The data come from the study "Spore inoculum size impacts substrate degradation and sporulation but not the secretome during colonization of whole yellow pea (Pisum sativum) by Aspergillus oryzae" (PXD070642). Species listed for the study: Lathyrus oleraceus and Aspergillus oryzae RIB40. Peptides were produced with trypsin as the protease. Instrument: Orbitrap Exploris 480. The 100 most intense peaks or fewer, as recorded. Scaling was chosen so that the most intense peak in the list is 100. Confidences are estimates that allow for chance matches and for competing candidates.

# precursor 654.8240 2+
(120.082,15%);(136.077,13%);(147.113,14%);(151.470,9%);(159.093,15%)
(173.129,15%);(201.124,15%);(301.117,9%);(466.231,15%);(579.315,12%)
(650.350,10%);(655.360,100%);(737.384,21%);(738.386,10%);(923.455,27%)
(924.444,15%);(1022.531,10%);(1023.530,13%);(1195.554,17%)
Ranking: {"LSGQDASAITW[+31.9898]K": "90%"}
Mods: dioxidation on W11
Chemical formula: C56H89N15O21
Calculated mass: 1307.6357 Da
Explained intensity: 51%
Precursor neutral mass: 1307.633 Da
Order not fixed by the main ion series: G3-Q4, D5-A6, T10-W11
Peak identities:
m/z 147.113: y1
m/z 159.093: imm(W)
m/z 173.129: a2
m/z 201.124: b2
m/z 301.117: GQD internal
m/z 466.231: y3
m/z 579.315: y4
m/z 650.350: y5
m/z 737.384: y6
m/z 738.386: y6+i
m/z 923.455: y8
m/z 1195.554: y11